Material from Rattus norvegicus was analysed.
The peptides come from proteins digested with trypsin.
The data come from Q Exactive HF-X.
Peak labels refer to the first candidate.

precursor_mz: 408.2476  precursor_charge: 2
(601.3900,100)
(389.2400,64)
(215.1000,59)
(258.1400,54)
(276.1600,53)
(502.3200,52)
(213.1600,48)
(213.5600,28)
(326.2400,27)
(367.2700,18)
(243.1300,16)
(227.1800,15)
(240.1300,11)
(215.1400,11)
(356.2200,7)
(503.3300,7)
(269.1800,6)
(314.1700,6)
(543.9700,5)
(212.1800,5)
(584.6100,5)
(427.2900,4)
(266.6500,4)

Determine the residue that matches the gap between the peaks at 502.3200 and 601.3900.
The interval measures 99.0700 and matches valine (V), residue mass 99.0684.

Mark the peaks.
276.1600,y2+
389.2400,y3+
502.3200,y4+
601.3900,y5+
215.1000,b2+
314.1700,b3+
258.1400,y2-H2O+
213.1600,VL internal
326.2400,VLL internal

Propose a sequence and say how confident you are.
DVVLLEK (high)

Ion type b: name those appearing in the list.
b2 and b3.